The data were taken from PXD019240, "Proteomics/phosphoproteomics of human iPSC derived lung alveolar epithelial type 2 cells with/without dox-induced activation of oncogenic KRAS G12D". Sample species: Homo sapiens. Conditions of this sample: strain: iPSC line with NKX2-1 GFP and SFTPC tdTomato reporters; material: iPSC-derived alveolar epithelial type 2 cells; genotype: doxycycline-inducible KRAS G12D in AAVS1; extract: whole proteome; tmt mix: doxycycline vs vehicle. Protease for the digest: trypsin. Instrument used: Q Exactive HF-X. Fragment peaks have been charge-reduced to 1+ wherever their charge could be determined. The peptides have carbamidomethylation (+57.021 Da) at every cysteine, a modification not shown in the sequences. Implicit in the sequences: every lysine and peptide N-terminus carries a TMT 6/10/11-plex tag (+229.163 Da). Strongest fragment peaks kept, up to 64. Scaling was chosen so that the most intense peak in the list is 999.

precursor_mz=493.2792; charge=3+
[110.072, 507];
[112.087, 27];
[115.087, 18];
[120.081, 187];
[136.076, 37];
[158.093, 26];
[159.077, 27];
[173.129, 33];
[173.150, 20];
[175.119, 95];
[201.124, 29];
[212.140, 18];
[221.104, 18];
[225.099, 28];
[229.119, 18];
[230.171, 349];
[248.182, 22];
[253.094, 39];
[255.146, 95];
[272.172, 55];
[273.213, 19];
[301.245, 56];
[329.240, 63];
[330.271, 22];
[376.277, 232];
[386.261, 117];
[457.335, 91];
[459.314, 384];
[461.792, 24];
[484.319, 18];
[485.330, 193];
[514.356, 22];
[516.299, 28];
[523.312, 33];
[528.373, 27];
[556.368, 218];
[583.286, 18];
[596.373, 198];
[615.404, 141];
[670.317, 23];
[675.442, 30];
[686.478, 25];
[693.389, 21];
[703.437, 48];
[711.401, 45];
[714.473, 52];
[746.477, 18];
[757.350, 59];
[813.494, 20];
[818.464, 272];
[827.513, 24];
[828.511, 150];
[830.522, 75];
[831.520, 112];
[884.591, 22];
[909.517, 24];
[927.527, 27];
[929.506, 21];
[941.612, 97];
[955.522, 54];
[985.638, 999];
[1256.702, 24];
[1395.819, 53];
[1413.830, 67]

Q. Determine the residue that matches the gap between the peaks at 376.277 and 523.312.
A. Between the peaks lies a gap of 147.035, matching methionine (M) with oxidation, for which the residue mass is 147.035.

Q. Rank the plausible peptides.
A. {"VGVAFDHM(+15.99)K": 0.99}

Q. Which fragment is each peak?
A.
* 110.072 = immonium H
* 459.314 = y2-CH4SO
* 230.171 = whole tag
* 818.464 = b6
* 376.277 = y1
* 556.368 = b4
* 596.373 = y3-CH4SO
* 485.330 = b3
* 120.081 = immonium F
* 386.261 = b2
* 457.335 = a3
* 329.240 = b1
* 301.245 = a1
* 955.522 = b7
* 703.437 = b5
* 711.401 = y4-CH4SO
* 523.312 = y2
* 675.442 = a5
* 927.527 = a7
* 528.373 = a4
* 929.506 = y6-CH4SO

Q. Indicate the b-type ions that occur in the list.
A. b1, b2, b3, b4, b5, b6 and b7.

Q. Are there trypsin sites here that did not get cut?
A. Missed cleavages: none.

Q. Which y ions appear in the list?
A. y1 and y2.

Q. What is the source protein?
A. Zinc phosphodiesterase ELAC protein 2 (ELAC2, Q9BQ52), residues 743 to 751.